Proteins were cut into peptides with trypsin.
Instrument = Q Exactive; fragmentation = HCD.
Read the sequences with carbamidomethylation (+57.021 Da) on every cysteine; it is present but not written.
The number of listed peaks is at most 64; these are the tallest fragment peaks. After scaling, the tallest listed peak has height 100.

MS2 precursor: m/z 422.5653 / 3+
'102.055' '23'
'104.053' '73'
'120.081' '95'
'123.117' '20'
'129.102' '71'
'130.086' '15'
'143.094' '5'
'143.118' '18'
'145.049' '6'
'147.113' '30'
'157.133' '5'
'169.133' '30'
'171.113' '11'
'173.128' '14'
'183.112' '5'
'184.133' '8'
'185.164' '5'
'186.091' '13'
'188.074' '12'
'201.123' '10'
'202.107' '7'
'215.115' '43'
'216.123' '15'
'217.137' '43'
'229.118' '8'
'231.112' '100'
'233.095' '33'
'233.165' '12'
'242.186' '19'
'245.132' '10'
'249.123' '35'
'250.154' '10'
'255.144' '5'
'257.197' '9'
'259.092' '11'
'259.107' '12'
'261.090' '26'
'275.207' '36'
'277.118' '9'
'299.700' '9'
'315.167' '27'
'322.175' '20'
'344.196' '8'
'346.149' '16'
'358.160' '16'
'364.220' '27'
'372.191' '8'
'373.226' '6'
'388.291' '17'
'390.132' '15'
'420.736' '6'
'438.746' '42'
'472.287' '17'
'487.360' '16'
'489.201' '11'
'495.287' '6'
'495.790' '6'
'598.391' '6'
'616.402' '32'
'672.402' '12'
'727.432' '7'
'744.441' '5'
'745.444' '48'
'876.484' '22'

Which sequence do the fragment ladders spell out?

A neutral mass of 1264.674 Da follows from the precursor at m/z 422.5653 with charge 3+.

y ladder, read from the C-terminal end, beginning with water plus a proton (19.018):
y1 147.113: +128.095 = K
y2 275.207: +128.094 = K
y3 388.291: +113.084 = L/I
y4 487.360: +99.069 = V
y5 616.402: +129.042 = E
y6 745.444: +129.042 = E
y7 876.484: +131.040 = M
From the last y ion up to MH+: 389.20 = a stretch that the mass alone does not identify

Putting the steps together: [389.20]MEEVLKK. This is not a full sequence. Leu and Ile weigh the same, so both are written L.

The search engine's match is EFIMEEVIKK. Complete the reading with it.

EFI accounts for the 389.20 gap (calc. 389.195).
The peptide's calculated mass is 1264.674 Da.

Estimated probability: 99%
Interpreted peaks: immonium F (120.08), immonium M (104.05), y1-H2O (129.10), y6 (745.44), int(IM-CO) (217.14), y7 2+ (438.75), y2 (275.21), a2 (249.12), int(ME-CO) (233.10), y5 (616.40), y1 (147.11), y6-H2O 2+ (364.22), int(ME) (261.09), a1 (102.06), y7 (876.48), int(IK) (242.19), y3 (388.29), int(EEV) (358.16), y4 (487.36), y1-NH3 (130.09), int(MEE) (390.13), b2-H2O (259.11), int(MEEV) (489.20), int(EE) (259.09), int(EV-CO) (201.12), int(IM) (245.13), y5-H2O 2+ (299.70), y2-H2O (257.20), b2 (277.12), int(EV) (229.12), b3-H2O (372.19), y6-H2O (727.43), y8 2+ 13C (495.79), y6 2+ (373.23), y8 2+ (495.29), y5-H2O (598.39)